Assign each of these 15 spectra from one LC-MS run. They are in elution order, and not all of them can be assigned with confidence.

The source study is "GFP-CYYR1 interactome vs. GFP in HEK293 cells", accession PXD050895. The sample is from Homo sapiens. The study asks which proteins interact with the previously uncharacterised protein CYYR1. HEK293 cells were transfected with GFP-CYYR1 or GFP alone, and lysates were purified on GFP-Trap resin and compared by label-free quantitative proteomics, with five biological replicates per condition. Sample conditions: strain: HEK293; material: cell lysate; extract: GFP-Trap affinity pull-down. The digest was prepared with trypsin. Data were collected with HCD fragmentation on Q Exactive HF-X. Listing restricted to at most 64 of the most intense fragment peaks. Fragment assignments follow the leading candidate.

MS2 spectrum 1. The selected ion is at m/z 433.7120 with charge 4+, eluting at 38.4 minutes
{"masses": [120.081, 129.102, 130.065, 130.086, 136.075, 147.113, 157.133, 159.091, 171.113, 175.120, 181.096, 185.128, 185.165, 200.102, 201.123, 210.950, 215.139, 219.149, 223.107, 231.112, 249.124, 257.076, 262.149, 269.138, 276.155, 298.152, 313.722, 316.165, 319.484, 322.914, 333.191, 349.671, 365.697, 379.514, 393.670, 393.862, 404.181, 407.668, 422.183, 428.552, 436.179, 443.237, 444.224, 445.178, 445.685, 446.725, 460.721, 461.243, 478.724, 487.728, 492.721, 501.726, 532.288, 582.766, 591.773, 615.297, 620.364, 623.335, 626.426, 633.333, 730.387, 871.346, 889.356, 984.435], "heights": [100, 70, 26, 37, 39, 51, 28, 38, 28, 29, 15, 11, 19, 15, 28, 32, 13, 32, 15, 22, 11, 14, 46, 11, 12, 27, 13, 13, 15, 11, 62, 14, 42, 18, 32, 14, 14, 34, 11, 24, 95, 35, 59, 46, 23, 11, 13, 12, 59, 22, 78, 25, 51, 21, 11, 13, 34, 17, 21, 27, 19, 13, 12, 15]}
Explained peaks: 120.08 immonium F, 129.10 y1-H2O, 130.09 y1-NH3, 147.11 y1, 159.09 immonium W, 171.11 internal-GI, 200.10 internal-AQ, 249.12 a2, 316.17 y2-NH3, 333.19 y2, 365.70 y6^2+, 407.67 b6-H2O^2+, 436.18 b7-H2O^2+, 443.24 y3-H2O, 444.22 y3-NH3, 445.18 b7^2+, 461.24 y3, 492.72 b8-H2O^2+, 501.73 b8^2+, 532.29 y4, 591.77 b10-H2O^2+, 633.33 y5, 730.39 y6, 871.35 b7-H2O, 889.36 b7, 984.44 b8-H2O
Call: EFM(+15.99)DRHGIPTAQWK
Match probability: 0.99
Formula: C77H114N22O22S; Bond coverage: 7 of 13; Protein match: Trifunctional purine biosynthetic protein adenosine-3 (GART, P22102); Residues whose order the peaks leave open: E1-G7

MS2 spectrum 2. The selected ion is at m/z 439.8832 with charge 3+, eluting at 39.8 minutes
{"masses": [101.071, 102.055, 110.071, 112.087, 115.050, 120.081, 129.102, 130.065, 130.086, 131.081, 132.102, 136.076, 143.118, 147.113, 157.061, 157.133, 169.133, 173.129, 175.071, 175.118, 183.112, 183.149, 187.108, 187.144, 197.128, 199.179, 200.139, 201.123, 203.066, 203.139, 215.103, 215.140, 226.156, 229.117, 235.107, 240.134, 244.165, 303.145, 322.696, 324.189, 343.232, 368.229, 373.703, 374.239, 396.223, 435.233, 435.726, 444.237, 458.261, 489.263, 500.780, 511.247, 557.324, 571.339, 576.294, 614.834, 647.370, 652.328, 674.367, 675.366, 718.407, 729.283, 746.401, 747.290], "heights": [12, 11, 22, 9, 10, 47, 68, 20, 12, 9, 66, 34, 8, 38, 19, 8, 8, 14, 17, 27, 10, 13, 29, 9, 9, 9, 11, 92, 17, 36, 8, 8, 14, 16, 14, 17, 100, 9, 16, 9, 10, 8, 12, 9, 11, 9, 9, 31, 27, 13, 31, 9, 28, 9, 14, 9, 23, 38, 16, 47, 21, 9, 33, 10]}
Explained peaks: 102.06 a1, 129.10 y1-H2O, 130.09 y1-NH3, 147.11 y1, 226.16 y2-H2O, 240.13 b2-H2O, 244.17 y2, 343.23 y3, 396.22 b4-H2O, 458.26 y4, 511.25 b5-H2O, 571.34 y5, 729.28 b7-H2O, 747.29 b7
Call: EKGVDCDIDVPK
Match probability: 0.90
Formula: C55H92N14O21S; Bond coverage: 5 of 11; Protein match: Tyrosine-protein phosphatase non-receptor type 11 (PTPN11, Q06124); Residues whose order the peaks leave open: E1-D7

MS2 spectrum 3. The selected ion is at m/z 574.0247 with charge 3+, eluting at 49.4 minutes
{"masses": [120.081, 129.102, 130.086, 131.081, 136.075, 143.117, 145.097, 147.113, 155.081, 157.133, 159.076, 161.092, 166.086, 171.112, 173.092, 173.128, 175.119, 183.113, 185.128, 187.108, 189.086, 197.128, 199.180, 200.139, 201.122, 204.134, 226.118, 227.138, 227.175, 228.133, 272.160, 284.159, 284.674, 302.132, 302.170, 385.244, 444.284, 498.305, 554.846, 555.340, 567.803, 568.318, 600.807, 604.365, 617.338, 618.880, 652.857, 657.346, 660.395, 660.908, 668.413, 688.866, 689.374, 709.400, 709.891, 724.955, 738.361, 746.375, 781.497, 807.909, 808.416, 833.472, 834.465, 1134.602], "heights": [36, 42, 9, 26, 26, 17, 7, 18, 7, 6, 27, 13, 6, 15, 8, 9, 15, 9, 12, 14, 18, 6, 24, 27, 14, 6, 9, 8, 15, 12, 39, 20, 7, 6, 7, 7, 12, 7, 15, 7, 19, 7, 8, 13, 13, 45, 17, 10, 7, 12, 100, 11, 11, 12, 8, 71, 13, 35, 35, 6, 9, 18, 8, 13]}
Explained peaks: 129.10 y1-H2O, 130.09 y1-NH3, 131.08 a2, 147.11 y1, 159.08 b2, 272.16 b3, 385.24 b4, 498.31 y9^2+, 554.85 y10^2+, 618.88 y11^2+, 668.41 y12^2+, 724.96 y13^2+, 781.50 y14^2+
Call: SALLVQLATARPRPVK
Match probability: 0.90
Formula: C77H138N24O20; Bond coverage: 7 of 15; Protein match: tRNA-splicing endonuclease subunit Sen34 (TSEN34, Q9BSV6); Residues whose order the peaks leave open: S1-A2, A8-V15

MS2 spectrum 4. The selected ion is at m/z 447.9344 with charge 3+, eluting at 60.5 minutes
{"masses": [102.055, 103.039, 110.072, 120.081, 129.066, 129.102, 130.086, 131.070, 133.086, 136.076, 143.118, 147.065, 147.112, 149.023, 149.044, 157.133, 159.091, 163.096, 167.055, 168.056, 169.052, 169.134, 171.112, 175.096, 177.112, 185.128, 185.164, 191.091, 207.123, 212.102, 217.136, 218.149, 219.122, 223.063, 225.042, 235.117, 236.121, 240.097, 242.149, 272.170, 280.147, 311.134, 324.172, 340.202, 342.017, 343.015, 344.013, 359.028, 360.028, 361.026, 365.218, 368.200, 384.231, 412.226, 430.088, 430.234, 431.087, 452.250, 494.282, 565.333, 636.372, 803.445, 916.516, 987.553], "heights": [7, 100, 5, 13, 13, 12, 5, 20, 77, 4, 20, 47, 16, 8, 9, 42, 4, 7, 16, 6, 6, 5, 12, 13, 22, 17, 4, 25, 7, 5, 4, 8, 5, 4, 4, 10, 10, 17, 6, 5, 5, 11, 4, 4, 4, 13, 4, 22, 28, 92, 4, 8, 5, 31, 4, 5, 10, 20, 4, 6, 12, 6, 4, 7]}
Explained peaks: 129.10 y1-H2O, 130.09 y1-NH3, 147.11 y1, 157.13 a2, 159.09 immonium W, 185.13 b2, 494.28 y8^2+, 636.37 b7-NH3, 803.45 y6, 916.52 y7, 987.55 y8
Call: ALAVALNWDIKK
Match probability: 0.90
Formula: C63H104N16O16; Bond coverage: 5 of 11; Protein match: DNA fragmentation factor subunit alpha (DFFA, O00273); Residues whose order the peaks leave open: A1-L2, A3-V4, N7-K11

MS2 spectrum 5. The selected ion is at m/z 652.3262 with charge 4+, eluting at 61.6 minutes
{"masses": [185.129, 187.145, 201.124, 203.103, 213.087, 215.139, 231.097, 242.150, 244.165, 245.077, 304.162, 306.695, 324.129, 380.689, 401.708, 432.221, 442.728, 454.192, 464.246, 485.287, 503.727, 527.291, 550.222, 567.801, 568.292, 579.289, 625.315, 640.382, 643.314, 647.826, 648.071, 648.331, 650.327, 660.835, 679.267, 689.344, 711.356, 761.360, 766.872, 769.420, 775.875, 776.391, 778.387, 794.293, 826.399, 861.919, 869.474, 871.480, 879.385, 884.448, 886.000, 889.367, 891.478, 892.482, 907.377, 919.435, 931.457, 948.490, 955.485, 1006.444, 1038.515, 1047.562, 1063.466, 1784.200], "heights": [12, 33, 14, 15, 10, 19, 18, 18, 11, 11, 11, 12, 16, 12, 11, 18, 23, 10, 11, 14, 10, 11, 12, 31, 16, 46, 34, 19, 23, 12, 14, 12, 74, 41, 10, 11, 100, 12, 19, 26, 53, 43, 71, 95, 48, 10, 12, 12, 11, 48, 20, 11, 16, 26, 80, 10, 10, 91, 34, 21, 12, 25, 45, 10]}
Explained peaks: 242.15 b2, 442.73 b7^2+, 527.29 b4, 567.80 y10^2+, 625.32 y11^2+, 640.38 b5, 647.83 precursor-H2O^4+, 648.07 precursor-NH3^4+, 660.84 y12^2+, 711.36 y13^2+, 766.87 y14-H2O^2+, 769.42 b6, 775.88 y14^2+, 826.40 y15^2+, 861.92 y16^2+, 884.45 b7, 919.44 y17^2+, 955.49 b8, 1038.52 b9-H2O
Call: LQRELEDATETADAMNREVSSLK
Match probability: 0.99
Formula: C106H180N32O42S; Bond coverage: 11 of 22; Protein match: Myosin-9 (MYH9, P35579); Residues whose order the peaks leave open: L1-Q2, R3-E4, A14-K23
Likely also present: HGEPEEDIVGLQAFQER/3 at m/z 651.98, with 304.16 y2, 324.13 b3, 432.22 y3, 550.22 b5, 579.29 y4, 650.33 y5, 679.27 b6, 778.39 y6, 794.29 b7, 907.38 b8, 948.49 y8, 1006.44 b9, 1047.56 y9, 1063.47 b10

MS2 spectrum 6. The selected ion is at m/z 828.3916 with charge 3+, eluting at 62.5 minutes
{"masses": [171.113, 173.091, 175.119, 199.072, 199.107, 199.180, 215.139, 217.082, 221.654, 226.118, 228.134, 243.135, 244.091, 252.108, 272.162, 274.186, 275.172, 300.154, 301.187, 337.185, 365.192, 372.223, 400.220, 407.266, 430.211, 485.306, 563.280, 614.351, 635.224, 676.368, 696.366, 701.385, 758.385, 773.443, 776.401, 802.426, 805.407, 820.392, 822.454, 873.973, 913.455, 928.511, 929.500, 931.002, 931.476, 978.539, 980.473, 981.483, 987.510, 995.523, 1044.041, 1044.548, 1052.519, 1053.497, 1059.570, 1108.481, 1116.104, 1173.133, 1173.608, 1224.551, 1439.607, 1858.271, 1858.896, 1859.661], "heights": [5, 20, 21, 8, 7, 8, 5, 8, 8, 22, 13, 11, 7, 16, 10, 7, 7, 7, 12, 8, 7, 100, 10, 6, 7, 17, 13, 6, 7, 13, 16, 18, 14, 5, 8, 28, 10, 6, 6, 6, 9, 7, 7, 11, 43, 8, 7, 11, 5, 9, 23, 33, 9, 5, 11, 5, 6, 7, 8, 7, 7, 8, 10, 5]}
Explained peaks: 171.11 internal-AV, 173.09 b2, 199.07 internal-ES-H2O, 215.14 internal-IE-CO, 217.08 internal-ES, 226.12 internal-PQ, 228.13 internal-VQ, 243.14 internal-IE, 272.16 b3, 275.17 y2, 372.22 y3, 400.22 b4, 485.31 y4, 563.28 b5, 614.35 y5, 676.37 b6, 701.39 y6, 802.43 y7, 805.41 b7, 913.46 y8-H2O, 931.48 y8, 1044.55 y9, 1173.61 y10, 1439.61 b13
Call: TAVQYIESSDSEEIETSELPQK
Match probability: 0.99
Formula: C105H167N25O44; Bond coverage: 15 of 21; Protein match: Helicase-like transcription factor (HLTF, Q14527); Residues whose order the peaks leave open: T1-A2, S8-E12, Q21-K22

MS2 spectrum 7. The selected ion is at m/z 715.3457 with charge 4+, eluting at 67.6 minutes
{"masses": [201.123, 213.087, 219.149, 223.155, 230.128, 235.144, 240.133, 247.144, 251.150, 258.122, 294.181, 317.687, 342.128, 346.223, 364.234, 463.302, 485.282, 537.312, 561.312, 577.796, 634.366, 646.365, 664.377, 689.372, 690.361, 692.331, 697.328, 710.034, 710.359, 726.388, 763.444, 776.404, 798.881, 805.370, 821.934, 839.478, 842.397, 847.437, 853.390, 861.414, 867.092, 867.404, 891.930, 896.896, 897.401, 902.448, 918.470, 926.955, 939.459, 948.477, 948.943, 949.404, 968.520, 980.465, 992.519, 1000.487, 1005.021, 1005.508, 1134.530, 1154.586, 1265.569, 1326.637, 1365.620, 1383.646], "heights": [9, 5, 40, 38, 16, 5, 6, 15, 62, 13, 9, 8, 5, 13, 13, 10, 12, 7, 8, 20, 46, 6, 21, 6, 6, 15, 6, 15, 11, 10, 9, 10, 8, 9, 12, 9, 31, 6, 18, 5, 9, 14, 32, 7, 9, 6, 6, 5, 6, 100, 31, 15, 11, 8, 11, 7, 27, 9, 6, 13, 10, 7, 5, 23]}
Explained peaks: 230.13 a2, 258.12 b2, 317.69 y6^2+, 537.31 y5, 561.31 y10^2+, 634.37 y6, 690.36 y12-H2O^2+
Call: AWNNQVCCKDLWYLETEKPPPPAR
Match probability: 0.60
Likely also present: HLLVSNVGGDGEEIERFFK/3 at m/z 716.04, with 251.15 b2, 294.18 y2, 364.23 b3, 463.30 b4, 664.38 b6, 726.39 y5, 763.44 b7, 839.48 y6, 968.52 y7, 992.52 b10, 1154.59 y9, 1326.64 y11, 1383.65 y12

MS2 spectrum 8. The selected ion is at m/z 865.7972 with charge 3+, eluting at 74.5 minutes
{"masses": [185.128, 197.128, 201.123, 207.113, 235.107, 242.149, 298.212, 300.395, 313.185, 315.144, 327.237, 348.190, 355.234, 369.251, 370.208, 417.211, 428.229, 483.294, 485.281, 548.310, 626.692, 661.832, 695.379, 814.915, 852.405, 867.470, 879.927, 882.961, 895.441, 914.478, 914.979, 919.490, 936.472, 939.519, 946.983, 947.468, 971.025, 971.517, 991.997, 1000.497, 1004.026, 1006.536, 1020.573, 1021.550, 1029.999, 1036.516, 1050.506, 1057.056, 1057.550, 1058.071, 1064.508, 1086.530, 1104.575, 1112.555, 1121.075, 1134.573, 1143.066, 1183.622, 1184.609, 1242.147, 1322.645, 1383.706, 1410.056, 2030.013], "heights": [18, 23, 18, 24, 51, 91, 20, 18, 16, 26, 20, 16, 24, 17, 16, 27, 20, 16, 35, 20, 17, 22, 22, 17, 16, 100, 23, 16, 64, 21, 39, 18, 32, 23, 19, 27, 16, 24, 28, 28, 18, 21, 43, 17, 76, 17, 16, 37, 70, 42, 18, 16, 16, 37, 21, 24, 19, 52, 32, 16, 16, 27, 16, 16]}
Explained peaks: 242.15 b3, 313.19 internal-ALQ, 327.24 a4, 355.23 b4, 370.21 internal-QLQ, 483.29 b5, 879.93 y15^2+, 936.47 y16^2+, 992.00 y17-NH3^2+, 1000.50 y17^2+, 1036.52 y9, 1057.06 y18^2+, 1057.55 y18^2+ 13C, 1112.56 y19-NH3^2+, 1121.08 y19^2+
Call: IGALQLQLSQLHEQCSSLEKELK
Match probability: 0.90
Formula: C112H191N31O37S; Bond coverage: 7 of 22; Protein match: RUN and FYVE domain-containing protein 1 (RUFY1, Q96T51); Residues whose order the peaks leave open: I1-A3, S9-Q14, C15-K23

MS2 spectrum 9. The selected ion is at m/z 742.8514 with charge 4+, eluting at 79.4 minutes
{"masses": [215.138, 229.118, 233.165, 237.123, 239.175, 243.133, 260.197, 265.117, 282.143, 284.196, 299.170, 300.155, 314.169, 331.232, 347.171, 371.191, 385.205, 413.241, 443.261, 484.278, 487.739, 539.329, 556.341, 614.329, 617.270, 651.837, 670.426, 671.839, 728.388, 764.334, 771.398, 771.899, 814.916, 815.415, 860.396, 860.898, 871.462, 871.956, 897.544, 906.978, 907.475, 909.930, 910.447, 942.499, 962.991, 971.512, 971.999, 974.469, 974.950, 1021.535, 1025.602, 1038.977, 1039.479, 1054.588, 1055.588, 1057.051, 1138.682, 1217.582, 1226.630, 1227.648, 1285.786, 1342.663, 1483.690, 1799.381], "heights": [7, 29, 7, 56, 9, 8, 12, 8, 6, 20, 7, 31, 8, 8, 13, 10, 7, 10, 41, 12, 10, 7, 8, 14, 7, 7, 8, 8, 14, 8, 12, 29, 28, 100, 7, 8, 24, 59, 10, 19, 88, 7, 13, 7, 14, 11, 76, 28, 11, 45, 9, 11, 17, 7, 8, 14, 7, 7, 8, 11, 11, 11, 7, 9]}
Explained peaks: 237.12 a2, 265.12 b2, 487.74 y8^2+, 617.27 y5, 764.33 y6, 860.40 y15^2+, 860.90 y15^2+ 13C, 909.93 y16^2+, 974.47 y8, 1038.98 y18^2+, 1039.48 y18^2+ 13C, 1217.58 y11
Call: TYQGLESLEEVCVYHSGVPIFHEGM(+15.99)K
Match probability: 0.90
Formula: C132H198N32O42S2; Bond coverage: 8 of 25; Protein match: Cysteine and histidine-rich domain-containing protein 1 (CHORDC1, Q9UHD1); Residues whose order the peaks leave open: T1-Y2, Q3-L8, C12-H15, S16-V18, P19-I20, H22-K26

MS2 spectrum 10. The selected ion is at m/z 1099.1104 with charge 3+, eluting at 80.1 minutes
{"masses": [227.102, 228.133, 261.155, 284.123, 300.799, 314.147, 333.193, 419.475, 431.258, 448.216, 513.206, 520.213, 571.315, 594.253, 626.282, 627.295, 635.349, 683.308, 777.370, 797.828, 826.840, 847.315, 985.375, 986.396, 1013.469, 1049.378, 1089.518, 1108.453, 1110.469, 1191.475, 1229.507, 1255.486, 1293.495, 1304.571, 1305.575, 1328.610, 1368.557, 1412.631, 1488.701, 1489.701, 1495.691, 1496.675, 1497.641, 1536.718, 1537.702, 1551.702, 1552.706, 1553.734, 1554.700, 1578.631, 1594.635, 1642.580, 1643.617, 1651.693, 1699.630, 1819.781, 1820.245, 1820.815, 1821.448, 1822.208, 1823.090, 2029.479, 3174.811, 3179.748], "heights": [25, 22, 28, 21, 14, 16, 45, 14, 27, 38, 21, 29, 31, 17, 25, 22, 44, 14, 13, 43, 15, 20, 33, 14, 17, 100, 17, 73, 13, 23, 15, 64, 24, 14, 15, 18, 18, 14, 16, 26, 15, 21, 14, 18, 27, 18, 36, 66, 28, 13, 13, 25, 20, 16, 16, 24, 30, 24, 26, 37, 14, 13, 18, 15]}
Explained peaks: 333.19 y2, 448.22 y3, 520.21 b4, 847.32 b7, 985.38 b9-CH4SO, 1049.38 b9, 1110.47 y10, 1293.50 b11, 1578.63 y14-H2O, 1699.63 b15
Call: M(+15.99)RSEPDDSDPFSFDGPEIM(+15.99)GCTGCQIDWK
Match probability: 0.90
Formula: C138H203N35O51S4; Bond coverage: 8 of 28; Protein match: Nucleosome assembly protein 1-like 1 (NAP1L1, P55209); Residues whose order the peaks leave open: M1-E4, P5-D7, S8-D9, P10-F11, S12-G15, P16-M19, G20-I26, W28-K29

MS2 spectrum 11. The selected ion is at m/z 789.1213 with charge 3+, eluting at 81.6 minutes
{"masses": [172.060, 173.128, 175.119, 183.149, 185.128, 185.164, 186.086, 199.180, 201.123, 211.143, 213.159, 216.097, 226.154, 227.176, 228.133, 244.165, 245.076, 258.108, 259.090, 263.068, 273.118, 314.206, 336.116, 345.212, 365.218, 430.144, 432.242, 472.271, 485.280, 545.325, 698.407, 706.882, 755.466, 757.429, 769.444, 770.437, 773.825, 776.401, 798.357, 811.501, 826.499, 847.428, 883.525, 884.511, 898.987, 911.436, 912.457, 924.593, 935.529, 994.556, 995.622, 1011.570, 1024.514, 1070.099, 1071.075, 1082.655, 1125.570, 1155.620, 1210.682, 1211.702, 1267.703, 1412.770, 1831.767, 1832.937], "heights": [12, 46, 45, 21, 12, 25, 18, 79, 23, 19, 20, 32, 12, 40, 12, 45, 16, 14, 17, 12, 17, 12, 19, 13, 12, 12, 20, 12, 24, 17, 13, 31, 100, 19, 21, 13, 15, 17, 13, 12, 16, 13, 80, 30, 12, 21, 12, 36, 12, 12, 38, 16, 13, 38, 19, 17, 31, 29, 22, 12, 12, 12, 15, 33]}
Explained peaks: 173.13 internal-LS-CO, 183.15 internal-PL-CO, 185.13 internal-LA, 186.09 internal-QG, 199.18 a2, 201.12 internal-LS, 211.14 internal-PL, 216.10 internal-SQ, 226.15 y2-H2O, 227.18 b2, 244.17 y2, 273.12 internal-SQG, 314.21 b3, 345.21 y3, 432.24 y4, 545.33 y5, 698.41 b6, 755.47 y7, 770.44 b15^2+, 811.50 b7, 826.50 y8, 883.53 y9, 924.59 b8, 994.56 y10-NH3, 995.62 b9, 1011.57 y10, 1070.10 y21^2+, 1082.66 b10, 1155.62 y12
Call: LLSLDRLLASQGSQGAPLLSTPK
Match probability: 0.99
Formula: C104H181N29O33; Bond coverage: 16 of 22; Protein match: Kinesin-like protein KIF22 (KIF22, Q14807); Residues whose order the peaks leave open: L4-R6, G12-S13, P17-L18, P22-K23

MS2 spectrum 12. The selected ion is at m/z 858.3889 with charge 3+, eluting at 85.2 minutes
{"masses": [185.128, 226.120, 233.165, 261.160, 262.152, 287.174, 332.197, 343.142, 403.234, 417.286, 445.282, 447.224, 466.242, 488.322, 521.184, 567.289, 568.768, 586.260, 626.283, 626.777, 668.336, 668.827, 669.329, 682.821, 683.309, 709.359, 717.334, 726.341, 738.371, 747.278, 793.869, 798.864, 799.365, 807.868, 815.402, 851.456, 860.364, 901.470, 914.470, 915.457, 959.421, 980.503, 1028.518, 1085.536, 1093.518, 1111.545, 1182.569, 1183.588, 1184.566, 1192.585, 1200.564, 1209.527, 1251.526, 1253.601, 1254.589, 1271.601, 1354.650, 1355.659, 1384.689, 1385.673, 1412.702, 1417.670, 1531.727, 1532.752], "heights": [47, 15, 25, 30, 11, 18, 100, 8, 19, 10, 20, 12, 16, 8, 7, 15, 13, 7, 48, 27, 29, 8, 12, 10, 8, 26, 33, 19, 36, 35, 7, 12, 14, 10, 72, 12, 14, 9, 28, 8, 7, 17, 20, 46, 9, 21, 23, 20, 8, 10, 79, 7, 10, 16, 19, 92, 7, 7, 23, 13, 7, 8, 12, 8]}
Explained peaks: 521.18 y4, 568.77 b9^2+, 626.28 b10^2+, 682.82 b11^2+, 717.33 b12-H2O^2+, 726.34 b12^2+, 738.37 b6, 747.28 y6, 798.86 b13-H2O^2+, 799.37 b13-NH3^2+, 807.87 b13^2+, 860.36 y7, 959.42 y8, 1209.53 y10
Call: (-17.03)-QGLYRHPWDDISYVLPEHM(+15.99)SM
Match probability: 0.75
Close rivals: (-17.03)-QGLYRHPWDDISYVLPEHMSM(+15.99) (confidence 0.15)
Protein match: ATP-citrate synthase (ACLY, P53396)

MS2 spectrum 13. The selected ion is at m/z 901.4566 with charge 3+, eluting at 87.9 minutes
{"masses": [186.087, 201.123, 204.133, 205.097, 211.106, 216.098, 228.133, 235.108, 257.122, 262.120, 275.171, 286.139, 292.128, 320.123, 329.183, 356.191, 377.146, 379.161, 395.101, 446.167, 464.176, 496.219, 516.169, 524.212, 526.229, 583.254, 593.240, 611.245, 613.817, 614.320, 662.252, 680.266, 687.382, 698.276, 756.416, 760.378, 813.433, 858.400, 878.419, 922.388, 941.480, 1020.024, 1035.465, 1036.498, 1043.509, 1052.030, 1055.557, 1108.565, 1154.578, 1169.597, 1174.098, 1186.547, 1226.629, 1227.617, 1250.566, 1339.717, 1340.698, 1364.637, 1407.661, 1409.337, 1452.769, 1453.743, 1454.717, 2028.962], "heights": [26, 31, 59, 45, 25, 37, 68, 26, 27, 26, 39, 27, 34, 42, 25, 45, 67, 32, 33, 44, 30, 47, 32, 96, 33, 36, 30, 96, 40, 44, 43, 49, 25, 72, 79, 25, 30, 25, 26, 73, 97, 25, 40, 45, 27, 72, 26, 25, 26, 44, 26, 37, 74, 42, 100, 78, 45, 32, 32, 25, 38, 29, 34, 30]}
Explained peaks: 204.13 y2, 257.12 internal-QAG, 275.17 y3, 286.14 internal-IDG, 329.18 internal-ISQ, 356.19 internal-VQQ, 613.82 b11^2+, 614.32 b11^2+ 13C, 756.42 b6, 813.43 b7, 922.39 y8, 1020.02 b18-H2O^2+, 1035.47 y9, 1169.60 b10, 1226.63 b11, 1250.57 y11, 1339.72 b12
Call: RVQQMIGQIDGLISQLEM(+15.99)DQQAGK
Match probability: 0.90
Formula: C112H192N34O39S2; Bond coverage: 10 of 23; Protein match: Mitochondrial proton/calcium exchanger protein (LETM1, O95202); Residues whose order the peaks leave open: R1-I6, Q8-D10, S14-Q15, E17-Q21, G23-K24

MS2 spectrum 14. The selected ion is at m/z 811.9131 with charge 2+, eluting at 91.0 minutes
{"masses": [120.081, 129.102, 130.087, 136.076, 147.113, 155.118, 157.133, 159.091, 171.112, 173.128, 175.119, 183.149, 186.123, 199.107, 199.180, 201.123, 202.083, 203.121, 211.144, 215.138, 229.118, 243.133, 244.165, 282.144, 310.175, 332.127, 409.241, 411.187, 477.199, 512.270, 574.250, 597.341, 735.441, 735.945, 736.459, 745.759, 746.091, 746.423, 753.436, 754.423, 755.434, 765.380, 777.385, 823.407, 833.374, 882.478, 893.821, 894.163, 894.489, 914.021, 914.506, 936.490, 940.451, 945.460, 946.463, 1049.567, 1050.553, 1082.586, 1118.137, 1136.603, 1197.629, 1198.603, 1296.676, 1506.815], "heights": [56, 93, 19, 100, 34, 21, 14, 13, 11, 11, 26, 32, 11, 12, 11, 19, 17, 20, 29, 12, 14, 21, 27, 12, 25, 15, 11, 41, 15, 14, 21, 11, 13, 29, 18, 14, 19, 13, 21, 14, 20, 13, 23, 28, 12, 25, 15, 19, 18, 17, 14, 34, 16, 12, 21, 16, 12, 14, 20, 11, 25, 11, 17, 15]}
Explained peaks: 136.08 immonium Y, 175.12 y1, 282.14 b3, 411.19 b4, 574.25 b5, 823.41 y7, 936.49 y8, 1049.57 y9
Call: (-17.03)-QGIEYILSNQGYVR
Match probability: 0.90
Formula: C73H111N19O23; Bond coverage: 6 of 13; Protein match: Inverted formin-2 (INF2, Q27J81); Residues whose order the peaks leave open: Q1-I3, S8-V13

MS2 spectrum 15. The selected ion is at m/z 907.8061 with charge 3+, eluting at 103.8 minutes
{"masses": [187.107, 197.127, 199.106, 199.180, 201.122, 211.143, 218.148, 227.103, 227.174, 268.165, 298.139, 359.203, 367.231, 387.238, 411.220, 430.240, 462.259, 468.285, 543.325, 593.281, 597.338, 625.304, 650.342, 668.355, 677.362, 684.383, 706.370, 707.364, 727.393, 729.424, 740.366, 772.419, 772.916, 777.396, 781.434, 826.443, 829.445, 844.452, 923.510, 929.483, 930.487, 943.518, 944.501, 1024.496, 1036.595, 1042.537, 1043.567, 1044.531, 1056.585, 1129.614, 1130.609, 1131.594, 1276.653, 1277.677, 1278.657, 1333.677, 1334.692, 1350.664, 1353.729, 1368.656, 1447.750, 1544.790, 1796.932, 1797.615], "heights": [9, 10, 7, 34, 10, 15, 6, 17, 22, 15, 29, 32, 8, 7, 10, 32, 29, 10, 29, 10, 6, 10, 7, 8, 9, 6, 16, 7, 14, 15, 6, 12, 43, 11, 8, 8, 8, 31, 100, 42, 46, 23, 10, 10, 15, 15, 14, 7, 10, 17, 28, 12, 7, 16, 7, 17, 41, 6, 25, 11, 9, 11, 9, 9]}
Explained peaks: 298.14 b3, 359.20 y3, 411.22 internal-PEAL, 430.24 y4, 543.33 y5, 650.34 b7-H2O, 668.36 b7, 677.36 y13^2+, 729.42 y7, 781.43 b8, 826.44 y8-H2O, 844.45 y8, 943.52 y9, 1024.50 b11-H2O, 1042.54 b11, 1056.59 y10, 1131.59 y23-H2O^2+, 1350.66 b15-H2O, 1353.73 y13, 1368.66 b15
Call: EAPGSLLLCSAPSAAPEALVDSVIAPSR
Match probability: 0.90
Formula: C118H197N31O40S; Bond coverage: 12 of 27; Protein match: Alpha-ketoglutarate-dependent dioxygenase alkB homolog 4 (ALKBH4, Q9NXW9); Residues whose order the peaks leave open: E1-P3, G4-L7, C9-A11, P12-A15, P16-A18, S22-V23, P26-R28